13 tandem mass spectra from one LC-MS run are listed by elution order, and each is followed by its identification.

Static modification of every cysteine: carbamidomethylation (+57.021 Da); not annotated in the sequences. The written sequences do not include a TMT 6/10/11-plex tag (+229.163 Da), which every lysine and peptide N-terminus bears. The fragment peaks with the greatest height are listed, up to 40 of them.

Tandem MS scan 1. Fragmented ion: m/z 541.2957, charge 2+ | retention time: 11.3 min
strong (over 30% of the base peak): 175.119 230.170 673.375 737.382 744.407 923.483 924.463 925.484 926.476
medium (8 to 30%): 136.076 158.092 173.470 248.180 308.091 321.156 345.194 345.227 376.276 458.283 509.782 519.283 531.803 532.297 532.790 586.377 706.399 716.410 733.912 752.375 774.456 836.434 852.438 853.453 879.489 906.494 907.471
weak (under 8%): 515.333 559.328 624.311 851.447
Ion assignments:
175.119: y1
737.382: y6
230.170: tag ion
744.407: b5
673.375: b4
907.471: b6
136.076: immonium Y
532.297: precursor-H2O²⁺
532.790: precursor-NH3²⁺
158.092: y1-NH3
321.156: y2-NH3
458.283: b2
716.410: a5
345.194: b1
559.328: b3
624.311: y5
Suggested sequence: DLTNAYR
Estimated probability: 99%
Formula: C44[13C]4H77N12[15N]O15
Calculated mass: 1080.5767 Da
Measured neutral mass: 1080.577 Da

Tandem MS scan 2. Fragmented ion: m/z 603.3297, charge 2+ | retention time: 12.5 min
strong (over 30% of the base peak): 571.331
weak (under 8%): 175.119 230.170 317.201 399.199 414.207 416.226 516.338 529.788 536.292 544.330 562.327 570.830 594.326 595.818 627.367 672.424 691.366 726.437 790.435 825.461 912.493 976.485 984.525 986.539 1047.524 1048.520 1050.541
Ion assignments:
571.331: precursor-CH4SO²⁺
399.199: y4-NH3
726.437: b6-CH4SO
230.170: tag ion
790.435: b6
627.367: b5-CH4SO
691.366: b5
416.226: y4
175.119: y1
594.326: precursor-H2O²⁺
544.330: b4
516.338: a4
825.461: y9-CH4SO
317.201: b1
Suggested sequence: SGGLM(+15.99)VPGSR
Estimated probability: 90%
Formula: C47[13C]4H89N14[15N]O16S
Calculated mass: 1204.6437 Da
Measured neutral mass: 1204.645 Da

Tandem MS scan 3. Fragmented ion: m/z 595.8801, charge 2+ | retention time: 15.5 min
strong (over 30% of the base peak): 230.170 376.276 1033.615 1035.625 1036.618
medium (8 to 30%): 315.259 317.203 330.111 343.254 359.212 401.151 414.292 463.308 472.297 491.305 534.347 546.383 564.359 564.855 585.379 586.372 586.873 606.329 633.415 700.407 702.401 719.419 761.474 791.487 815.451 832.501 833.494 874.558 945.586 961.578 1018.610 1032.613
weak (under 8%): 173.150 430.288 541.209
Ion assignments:
230.170: tag ion
376.276: y1
586.873: precursor-H2O²⁺
761.474: y5
317.203: b1
702.401: b5
546.383: y3
874.558: y6
430.288: b2
Suggested sequence: SLSQGLK
Estimated probability: 95%
Formula: C47[13C]8H97N11[15N]2O15
Calculated mass: 1189.7436 Da
Measured neutral mass: 1189.746 Da

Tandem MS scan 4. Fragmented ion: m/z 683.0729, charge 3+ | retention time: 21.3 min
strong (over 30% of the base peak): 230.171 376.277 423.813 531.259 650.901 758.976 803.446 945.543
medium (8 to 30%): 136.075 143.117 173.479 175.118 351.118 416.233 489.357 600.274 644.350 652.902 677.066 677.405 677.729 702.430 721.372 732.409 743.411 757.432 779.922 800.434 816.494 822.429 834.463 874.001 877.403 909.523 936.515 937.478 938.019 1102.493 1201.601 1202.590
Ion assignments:
423.813: y3²⁺
230.171: tag ion
376.277: y1
531.259: b3
758.976: y10²⁺
677.405: precursor-NH3³⁺
816.494: y11²⁺
1201.601: b10
874.001: y12²⁺
652.902: y8²⁺
702.430: y9²⁺
743.411: b5
677.066: precursor-H2O³⁺
416.233: b2
489.357: y2
644.350: b4
800.434: b6
779.922: b11²⁺
Suggested sequence: ADDLVGASQDKLK
Estimated probability: 99%
Formula: C81[13C]12H158N19[15N]3O28
Calculated mass: 2046.1930 Da
Measured neutral mass: 2046.197 Da

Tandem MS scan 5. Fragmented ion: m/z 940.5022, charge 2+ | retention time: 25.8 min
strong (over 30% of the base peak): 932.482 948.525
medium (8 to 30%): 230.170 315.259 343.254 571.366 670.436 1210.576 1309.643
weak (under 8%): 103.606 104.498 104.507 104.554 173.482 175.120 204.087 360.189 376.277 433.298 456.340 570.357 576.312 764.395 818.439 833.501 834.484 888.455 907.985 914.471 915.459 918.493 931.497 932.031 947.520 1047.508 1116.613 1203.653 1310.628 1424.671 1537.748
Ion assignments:
932.482: y10
948.525: b6
571.366: b3
230.170: tag ion
343.254: b1
1309.643: y13
670.436: b4
1210.576: y12
315.259: a1
1424.671: y14
456.340: b2
1537.748: y15
931.497: precursor-H2O²⁺
1047.508: y11
833.501: b5
175.120: y1
914.471: y10-H2O
915.459: y10-NH3
1116.613: b8
576.312: y6
764.395: y8
1203.653: b9
360.189: y3-NH3
Suggested sequence: ILDVYDPASTGAATTR
Estimated probability: 99%
Formula: C79[13C]4H135N20[15N]O28
Calculated mass: 1878.9890 Da
Measured neutral mass: 1878.990 Da

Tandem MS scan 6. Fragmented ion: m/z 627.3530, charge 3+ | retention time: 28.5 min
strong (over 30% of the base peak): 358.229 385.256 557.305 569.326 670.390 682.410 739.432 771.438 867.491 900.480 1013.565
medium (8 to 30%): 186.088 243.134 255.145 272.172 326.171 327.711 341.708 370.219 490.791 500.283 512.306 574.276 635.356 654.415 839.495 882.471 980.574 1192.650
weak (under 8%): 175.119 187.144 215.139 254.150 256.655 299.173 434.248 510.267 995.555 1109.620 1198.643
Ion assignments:
867.491: b7
557.305: y5
569.326: b4
682.410: b5
771.438: y7
900.480: y8
385.256: y3
670.390: y6
358.229: b1
739.432: b6
1013.565: y9
186.088: int. GQ
882.471: y8-H2O
272.172: y2
654.415: a5
980.574: b8
255.145: y2-NH3
500.283: y4
839.495: a7
1192.650: b10-H2O
512.306: b3
243.134: int. LE
326.171: int. DLP
510.267: int. PGGIGQ
175.119: y1
1109.620: b9
1198.643: y11
215.139: int. TL
187.144: int. TL-CO
995.555: y9-H2O
299.173: int. IGQ
Suggested sequence: QPGGIGQLETLGDLPR
Estimated probability: 99%
Formula: C79[13C]4H139N22[15N]O26
Calculated mass: 1879.0366 Da
Measured neutral mass: 1879.037 Da

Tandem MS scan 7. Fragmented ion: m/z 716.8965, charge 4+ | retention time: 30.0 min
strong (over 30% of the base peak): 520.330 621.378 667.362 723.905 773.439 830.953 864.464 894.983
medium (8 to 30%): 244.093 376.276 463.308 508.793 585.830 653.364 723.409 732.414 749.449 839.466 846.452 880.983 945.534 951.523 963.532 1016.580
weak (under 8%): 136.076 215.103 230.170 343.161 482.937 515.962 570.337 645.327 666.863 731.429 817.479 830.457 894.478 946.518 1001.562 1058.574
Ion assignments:
723.905: b9²⁺
894.983: b12²⁺
667.362: b8²⁺
520.330: y3
830.953: b11²⁺
621.378: y4
864.464: y6
773.439: b10²⁺
963.532: y7
585.830: b7²⁺
376.276: y1
463.308: y2
951.523: b13²⁺
508.793: b5²⁺
1016.580: b5
244.093: int. DQ
732.414: y5-NH3
846.452: y6-H2O
945.534: b4
343.161: int. VDQ
817.479: b3
230.170: tag ion
136.076: immonium Y
215.103: int. VD
645.327: int. PGYLVD
1058.574: b15²⁺
731.429: y5-H2O
Suggested sequence: KDDQAPGYLVDQIVDQTGSK
Estimated probability: 99%
Formula: C117[13C]12H209N28[15N]3O41
Calculated mass: 2863.5536 Da
Measured neutral mass: 2863.557 Da

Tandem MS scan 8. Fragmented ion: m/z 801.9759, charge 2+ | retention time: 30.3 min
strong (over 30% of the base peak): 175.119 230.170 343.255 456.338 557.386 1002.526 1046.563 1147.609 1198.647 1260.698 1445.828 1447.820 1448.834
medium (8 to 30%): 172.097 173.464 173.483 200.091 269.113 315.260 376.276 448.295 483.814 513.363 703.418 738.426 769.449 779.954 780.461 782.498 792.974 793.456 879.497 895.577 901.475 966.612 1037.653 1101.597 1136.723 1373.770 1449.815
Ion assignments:
1046.563: y9
1260.698: y11
230.170: tag ion
557.386: b3
343.255: b1
1147.609: y10
456.338: b2
175.119: y1
315.260: a1
1037.653: b8
792.974: precursor-H2O²⁺
782.498: b5
793.456: precursor-NH3²⁺
1136.723: b9
966.612: b7
895.577: b6
Suggested sequence: LLTPQLAAVYER
Estimated probability: 99%
Formula: C71[13C]4H124N17[15N]O20
Calculated mass: 1601.9344 Da
Measured neutral mass: 1601.937 Da

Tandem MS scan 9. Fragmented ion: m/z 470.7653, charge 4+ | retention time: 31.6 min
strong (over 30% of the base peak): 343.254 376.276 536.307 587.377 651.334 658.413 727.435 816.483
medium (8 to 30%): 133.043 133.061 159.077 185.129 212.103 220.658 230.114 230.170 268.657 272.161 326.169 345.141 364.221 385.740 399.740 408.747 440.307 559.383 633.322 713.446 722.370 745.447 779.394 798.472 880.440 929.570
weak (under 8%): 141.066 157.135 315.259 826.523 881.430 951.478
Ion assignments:
376.276: y1
536.307: y2
587.377: b3
343.254: b1
816.483: b6
651.334: y3
727.435: b5-H2O
658.413: b4
779.394: y5
745.447: b5
230.170: tag ion
268.657: y2²⁺
880.440: y6
159.077: int. AS
633.322: y3-H2O
212.103: int. ASA-H2O
798.472: b6-H2O
722.370: y4
559.383: a3
133.043: immonium C(cam)
929.570: b7
230.114: int. ASA
185.129: int. AL
345.141: int. TGAD
272.161: int. SAL
326.169: y3²⁺
440.307: b2
315.259: a1
157.135: int. AL-CO
951.478: y7
141.066: int. AS-H2O
Suggested sequence: LPFASALATGADCK
Estimated probability: 99%
Formula: C78[13C]8H140N18[15N]2O24S
Calculated mass: 1879.0279 Da
Measured neutral mass: 1879.032 Da

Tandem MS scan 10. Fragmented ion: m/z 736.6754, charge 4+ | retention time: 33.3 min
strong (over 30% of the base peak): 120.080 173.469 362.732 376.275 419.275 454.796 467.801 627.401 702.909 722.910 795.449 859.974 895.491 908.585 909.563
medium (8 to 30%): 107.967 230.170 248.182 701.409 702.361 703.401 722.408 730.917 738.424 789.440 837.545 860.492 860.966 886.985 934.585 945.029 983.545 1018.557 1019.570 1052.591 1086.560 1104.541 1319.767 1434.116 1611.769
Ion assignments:
895.491: y12²⁺
627.401: b5
908.585: b8
376.275: y1
120.080: immonium F
795.449: y10²⁺
859.974: y11²⁺
702.909: y8²⁺
230.170: tag ion
738.424: y9²⁺
837.545: b7
945.029: y13²⁺
1018.557: y14²⁺
886.985: y12-NH3²⁺
Suggested sequence: AVVGAPIAFVAENANEVEEAKK
Estimated probability: 90%
Formula: C124[13C]12H222N29[15N]3O39
Calculated mass: 2942.6686 Da
Measured neutral mass: 2942.672 Da

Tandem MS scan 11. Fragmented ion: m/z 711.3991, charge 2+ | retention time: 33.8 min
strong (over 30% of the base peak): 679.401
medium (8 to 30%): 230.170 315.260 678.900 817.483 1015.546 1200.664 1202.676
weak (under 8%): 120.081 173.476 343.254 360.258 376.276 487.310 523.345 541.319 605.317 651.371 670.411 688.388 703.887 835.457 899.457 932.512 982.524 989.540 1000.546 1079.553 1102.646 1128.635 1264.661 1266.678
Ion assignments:
679.401: precursor-CH4SO²⁺
817.483: y4
315.260: a1
230.170: tag ion
1015.546: y6-CH4SO
541.319: b3-CH4SO
343.254: b1
376.276: y1
670.411: y3
523.345: y2
605.317: b3
932.512: y5
835.457: b5-CH4SO
688.388: b4-CH4SO
1079.553: y6
982.524: b6-CH4SO
120.081: immonium F
899.457: b5
Suggested sequence: IM(+15.99)DFFFK
Estimated probability: 99%
Formula: C64[13C]8H106N10[15N]2O15S
Calculated mass: 1420.7830 Da
Measured neutral mass: 1420.784 Da

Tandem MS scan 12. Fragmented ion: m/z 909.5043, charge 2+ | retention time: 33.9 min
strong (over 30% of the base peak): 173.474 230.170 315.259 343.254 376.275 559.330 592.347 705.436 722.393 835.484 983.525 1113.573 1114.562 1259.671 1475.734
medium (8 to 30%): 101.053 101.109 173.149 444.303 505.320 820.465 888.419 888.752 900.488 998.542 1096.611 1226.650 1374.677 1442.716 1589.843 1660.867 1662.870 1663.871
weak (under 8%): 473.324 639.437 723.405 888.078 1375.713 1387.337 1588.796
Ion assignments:
559.330: b3
230.170: tag ion
705.436: y4
1113.573: b7
1259.671: y8
376.275: y1
343.254: b1
983.525: y6
1475.734: y10
722.393: b4
835.484: b5
592.347: y3
315.259: a1
900.488: precursor-H2O²⁺
820.465: y5
998.542: b6
1096.611: y7
505.320: y2
1226.650: b8
444.303: b2
1442.716: b10
Suggested sequence: ITDYLYDLSEK
Estimated probability: 99%
Formula: C78[13C]8H134N14[15N]2O26
Calculated mass: 1816.9864 Da
Measured neutral mass: 1816.994 Da

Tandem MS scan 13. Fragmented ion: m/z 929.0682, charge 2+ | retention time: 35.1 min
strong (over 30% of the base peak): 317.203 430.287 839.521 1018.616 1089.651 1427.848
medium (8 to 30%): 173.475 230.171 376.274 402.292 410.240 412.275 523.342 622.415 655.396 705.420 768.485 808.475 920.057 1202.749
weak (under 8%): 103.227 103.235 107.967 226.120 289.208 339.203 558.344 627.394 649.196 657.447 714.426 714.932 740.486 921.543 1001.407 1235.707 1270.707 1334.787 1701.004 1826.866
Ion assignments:
1018.616: y7
1427.848: y11
430.287: b2
317.203: b1
1089.651: y8
839.521: b6
402.292: a2
768.485: b5
376.274: y1
230.171: tag ion
655.396: b4
523.342: y2
808.475: y5
1202.749: y9
920.057: precursor-H2O²⁺
622.415: y3
705.420: y11-H2O²⁺
412.275: b2-H2O
410.240: int. PQLA
339.203: int. IPQ
1235.707: b10
714.932: y11²⁺ iso1
740.486: a5
714.426: y11²⁺
289.208: a1
226.120: int. PQ
1334.787: b11
Suggested sequence: SIPQLAPLGEVFK
Estimated probability: 99%
Formula: C82[13C]8H147N17[15N]2O22
Calculated mass: 1856.1177 Da
Measured neutral mass: 1856.122 Da

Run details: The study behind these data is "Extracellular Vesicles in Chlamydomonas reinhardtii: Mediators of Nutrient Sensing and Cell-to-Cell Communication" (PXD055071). Species of origin: Chlamydomonas reinhardtii. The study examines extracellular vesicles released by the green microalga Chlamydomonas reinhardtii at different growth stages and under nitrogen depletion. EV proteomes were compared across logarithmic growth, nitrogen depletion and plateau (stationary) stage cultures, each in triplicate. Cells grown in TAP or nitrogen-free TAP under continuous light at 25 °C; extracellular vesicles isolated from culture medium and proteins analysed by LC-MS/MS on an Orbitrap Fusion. Experimental condition: material: extracellular vesicles from culture medium. Proteolysis was carried out with trypsin. Which instrument and fragmentation? Orbitrap Fusion and HCD.